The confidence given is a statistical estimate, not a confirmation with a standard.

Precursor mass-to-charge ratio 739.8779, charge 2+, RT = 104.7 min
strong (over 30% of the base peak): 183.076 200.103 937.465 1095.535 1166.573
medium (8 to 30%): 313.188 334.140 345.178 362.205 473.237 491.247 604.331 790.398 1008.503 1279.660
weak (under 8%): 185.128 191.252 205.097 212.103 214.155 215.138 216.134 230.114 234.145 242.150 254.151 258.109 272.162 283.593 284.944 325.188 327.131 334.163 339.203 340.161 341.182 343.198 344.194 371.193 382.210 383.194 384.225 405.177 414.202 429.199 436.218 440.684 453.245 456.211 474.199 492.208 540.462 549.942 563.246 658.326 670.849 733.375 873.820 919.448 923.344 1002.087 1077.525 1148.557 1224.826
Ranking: {"AQIASAFGEIEQSK": "99%"}
Formula: C64H103N17O23
Theoretical neutral mass: 1477.7413 Da
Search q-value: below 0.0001
Protein match: Transcription termination/antitermination protein NusA (nusA, Q8KFT2)
Protein positions: 15-28
Organism: Chlorobaculum tepidum
Observed mass: 1477.741 Da
Residues whose order the peaks leave open: A1-Q2, S13-K14
Peaks accounted for: 183.08 [b2-NH3] | 185.13 [int. IA] | 200.10 [b2] | 205.10 [int. FG] | 212.10 [int. ASA-H2O] | 214.16 [int. QI-CO] | 216.13 [y2-H2O] | 230.11 [int. ASA] | 234.15 [y2] | 242.15 [int. QI] | 254.15 [int. IAS-H2O] | 258.11 [int. EQ] | 272.16 [int. IAS] | 313.19 [b3] | 334.14 [int. FGE] | 343.20 [int. IASA] | 344.19 [y3-H2O] | 345.18 [y3-NH3] | 362.21 [y3] | 371.19 [int. IEQ] | 384.23 [b4] | 405.18 [int. AFGE] | 429.20 [int. GEIE] | 453.25 [b5-H2O] | 473.24 [y4-H2O] | 491.25 [y4] | 604.33 [y5] | 733.38 [y6] | 790.40 [y7] | 919.45 [y8-H2O] | 937.47 [y8] | 1008.50 [y9] | 1077.53 [y10-H2O] | 1095.54 [y10] | 1148.56 [y11-H2O] | 1166.57 [y11] | 1279.66 [y12]

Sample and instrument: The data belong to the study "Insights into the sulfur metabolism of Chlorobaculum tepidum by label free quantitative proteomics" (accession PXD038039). Organism of origin: Chlorobaculum tepidum TLS. Proteins were digested with trypsin. Fragmentation mode: HCD.